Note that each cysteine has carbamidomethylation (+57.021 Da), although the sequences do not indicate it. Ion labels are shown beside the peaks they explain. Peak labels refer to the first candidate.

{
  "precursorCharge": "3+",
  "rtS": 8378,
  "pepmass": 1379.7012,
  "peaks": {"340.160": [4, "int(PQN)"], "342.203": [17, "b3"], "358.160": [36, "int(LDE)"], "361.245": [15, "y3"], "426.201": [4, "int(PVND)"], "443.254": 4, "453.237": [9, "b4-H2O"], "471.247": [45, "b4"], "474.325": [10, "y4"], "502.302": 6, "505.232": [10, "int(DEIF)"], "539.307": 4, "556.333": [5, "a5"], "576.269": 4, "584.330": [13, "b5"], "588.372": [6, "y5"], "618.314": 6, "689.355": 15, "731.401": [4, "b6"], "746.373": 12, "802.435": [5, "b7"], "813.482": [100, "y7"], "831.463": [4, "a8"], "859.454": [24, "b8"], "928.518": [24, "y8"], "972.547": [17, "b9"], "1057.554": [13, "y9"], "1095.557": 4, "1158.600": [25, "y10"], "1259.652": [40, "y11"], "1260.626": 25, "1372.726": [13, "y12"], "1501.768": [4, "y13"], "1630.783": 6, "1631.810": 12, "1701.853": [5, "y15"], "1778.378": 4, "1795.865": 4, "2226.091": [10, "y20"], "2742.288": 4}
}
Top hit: ILDEIFAGLIYYDAEGKPVNDVAEEITTEDPQNLTIK
ID confidence: 99%
Mods: none
Chemical formula: C186H290N42O64
Calculated monoisotopic mass: 4136.0729 Da
Precursor mass error: +2.1 ppm
Backbone bonds with an ion: 19 of 36

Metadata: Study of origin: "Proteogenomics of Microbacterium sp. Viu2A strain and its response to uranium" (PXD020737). Material from Microbacterium sp. was analysed. Protein cleavage by trypsin. Run on Q Exactive HF.